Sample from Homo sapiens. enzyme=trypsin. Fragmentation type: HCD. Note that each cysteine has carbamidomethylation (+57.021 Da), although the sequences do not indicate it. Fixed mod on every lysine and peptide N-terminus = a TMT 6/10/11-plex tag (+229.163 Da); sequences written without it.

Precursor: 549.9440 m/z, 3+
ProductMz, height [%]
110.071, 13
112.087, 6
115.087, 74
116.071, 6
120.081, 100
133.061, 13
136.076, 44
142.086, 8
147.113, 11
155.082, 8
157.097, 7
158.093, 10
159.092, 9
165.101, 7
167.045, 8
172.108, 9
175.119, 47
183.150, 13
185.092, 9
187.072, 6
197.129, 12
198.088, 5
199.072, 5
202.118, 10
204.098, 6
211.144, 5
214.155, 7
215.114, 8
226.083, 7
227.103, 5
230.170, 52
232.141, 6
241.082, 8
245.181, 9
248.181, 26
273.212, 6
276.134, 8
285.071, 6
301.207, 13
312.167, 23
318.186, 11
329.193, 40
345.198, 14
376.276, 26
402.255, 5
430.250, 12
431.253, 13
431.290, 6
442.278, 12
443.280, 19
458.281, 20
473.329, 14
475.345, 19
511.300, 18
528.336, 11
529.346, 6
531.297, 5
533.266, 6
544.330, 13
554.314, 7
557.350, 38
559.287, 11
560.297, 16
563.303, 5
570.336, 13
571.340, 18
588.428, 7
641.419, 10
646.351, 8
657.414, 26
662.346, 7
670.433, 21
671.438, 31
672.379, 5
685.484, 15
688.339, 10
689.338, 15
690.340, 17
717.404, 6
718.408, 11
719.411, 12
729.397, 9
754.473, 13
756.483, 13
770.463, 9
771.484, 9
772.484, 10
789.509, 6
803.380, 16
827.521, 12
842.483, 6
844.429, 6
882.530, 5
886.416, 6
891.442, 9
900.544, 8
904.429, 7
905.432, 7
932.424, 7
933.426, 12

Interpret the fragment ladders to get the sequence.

Precursor neutral mass is 1646.810 Da (m/z 549.9440, charge state 3+).

The y-ion series, read from the C-terminus, with a start of 19.018 (water plus a proton):
y1 175.119: +156.101 = R
y2 232.141: +57.022 = G
y3 329.193: +97.052 = P
y4 442.278: +113.085 = L/I
y5 570.336: +128.058 = Q
y6 717.404: +147.068 = F
Going from the last y ion to the whole peptide (MH+): 930.41 = a gap that this step does not resolve

b series, N-terminal residue first, counted from a proton (1.007):
b1 301.207: +300.200 = A with the terminal +229.16
b2 430.250: +129.043 = E
b3 559.287: +129.037 = E
b4 688.339: +129.052 = E

b 688.339 plus y 717.404 differs from the neutral mass plus two protons by 243.08 = maybe D + Q, or E + N, or G + W; order not shown

These steps get as far as AEEE[243.08]FQLPGR, leaving the gaps open. L is written for L/I.

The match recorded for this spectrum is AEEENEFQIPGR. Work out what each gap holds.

243.08 Da is NE, whose residues add up to 243.086.
Whole peptide: calculated 1646.810 Da, measured 1646.810.

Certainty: 0.99
Assignments:
- imm R-NH3, 112.087
- imm F, 120.081
- y1-NH3, 158.093
- y3++, 165.101
- y1, 175.119
- y2-NH3, 215.114
- intact tag, 230.170
- y2, 232.141
- a1, 273.212
- b1, 301.207
- y3-NH3, 312.167
- y3, 329.193
- a2, 402.255
- b2, 430.250
- y4, 442.278
- a3, 531.297
- b3, 559.287
- y5, 570.336
- b4, 688.339
- y6, 717.404